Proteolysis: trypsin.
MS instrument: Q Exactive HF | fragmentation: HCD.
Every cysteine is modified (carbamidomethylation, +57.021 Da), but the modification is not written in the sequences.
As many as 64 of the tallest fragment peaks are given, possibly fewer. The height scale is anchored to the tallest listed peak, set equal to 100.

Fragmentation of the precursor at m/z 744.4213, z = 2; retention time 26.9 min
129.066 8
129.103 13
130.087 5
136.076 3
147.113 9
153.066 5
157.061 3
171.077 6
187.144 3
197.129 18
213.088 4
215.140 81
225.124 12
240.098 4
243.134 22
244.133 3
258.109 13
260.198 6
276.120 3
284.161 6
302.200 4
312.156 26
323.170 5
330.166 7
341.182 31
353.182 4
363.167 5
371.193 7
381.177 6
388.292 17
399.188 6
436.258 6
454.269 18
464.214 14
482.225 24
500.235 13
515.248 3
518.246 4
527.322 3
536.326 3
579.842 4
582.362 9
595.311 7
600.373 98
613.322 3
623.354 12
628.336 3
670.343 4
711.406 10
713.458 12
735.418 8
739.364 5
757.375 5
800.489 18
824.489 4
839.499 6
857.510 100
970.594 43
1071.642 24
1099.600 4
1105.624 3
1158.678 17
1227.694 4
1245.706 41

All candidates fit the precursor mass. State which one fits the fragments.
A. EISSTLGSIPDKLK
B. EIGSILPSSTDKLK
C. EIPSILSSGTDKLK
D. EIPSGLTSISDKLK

A fits best. For the b and y ions, the match counts are 17 for A, 6 for B, 6 for C and 6 for D.

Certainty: 0.99
Fragment assignments:
  129.103 y1-H2O
  130.087 y1-NH3
  147.113 y1
  213.088 int PD
  215.140 a2
  225.124 b2-H2O
  243.134 b2
  258.109 int SST-H2O
  260.198 y2
  276.120 int SST
  312.156 b3-H2O
  330.166 b3
  341.182 int PDK
  388.292 y3
  399.188 b4-H2O
  454.269 int IPDK
  500.235 b5-H2O
  518.246 b5
  527.322 y10-H2O^2
  536.326 y10^2
  579.842 y11^2
  582.362 y5-H2O
  600.373 y5
  613.322 b6-H2O
  623.354 y12^2
  670.343 b7-H2O
  713.458 y6
  735.418 precursor-H2O^2
  757.375 b8-H2O
  800.489 y7
  839.499 y8-H2O
  857.510 y8
  970.594 y9
  1071.642 y10
  1158.678 y11
  1227.694 y12-H2O
  1245.706 y12